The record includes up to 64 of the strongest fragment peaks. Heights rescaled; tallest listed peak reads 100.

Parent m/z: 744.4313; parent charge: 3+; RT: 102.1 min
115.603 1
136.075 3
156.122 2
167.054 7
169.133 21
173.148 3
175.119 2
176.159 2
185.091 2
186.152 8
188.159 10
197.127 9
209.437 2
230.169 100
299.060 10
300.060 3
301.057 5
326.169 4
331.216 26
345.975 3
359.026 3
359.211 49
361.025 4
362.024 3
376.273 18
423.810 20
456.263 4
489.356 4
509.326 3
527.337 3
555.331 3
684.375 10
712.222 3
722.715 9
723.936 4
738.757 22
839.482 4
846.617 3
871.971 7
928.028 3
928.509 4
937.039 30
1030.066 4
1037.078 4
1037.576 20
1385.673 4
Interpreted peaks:
m/z 376.273: y1 +K(tmt)
m/z 489.356: y2 +I
m/z 846.617: y3 +K(tmt)
m/z 423.810: y3^2+
m/z 723.936: y9^2+
m/z 937.039: y13^2+
m/z 359.211: b1 +(tmt)-E
m/z 456.263: b2 +P
m/z 555.331: b3 +V
m/z 684.375: b4 +E
m/z 1385.673: b11
m/z 871.971: b12^2+ +K(tmt)
m/z 928.509: b13^2+ +I
m/z 928.028: y13-H2O^2+
m/z 331.216: a1
m/z 527.337: a3
m/z 738.757: precursor-NH3^3+
m/z 169.133: int(PV-CO)
m/z 197.127: int(PV)
m/z 326.169: int(PVE)
m/z 230.169: intact tag
Shortlist:
* (tmt)-EPVETTGVNNDK(tmt)IK(tmt) (very strong)
Molecular formula: C89[13C]12H170N21[15N]3O31 | Monoisotopic mass: 2230.2777 Da | Mass error: -2.5 ppm | Cleavages seen: 8 of 13 | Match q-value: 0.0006 | From protein: Anamorsin (Ciapin1, Q5XID1) | Taxon: Rattus norvegicus | Observed mass: 2230.272 Da | Residues whose order the peaks leave open: T6-D11

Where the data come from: Species listed for the study: Mus musculus and Rattus norvegicus. Digested with trypsin. Mass spectrometer: Q Exactive HF.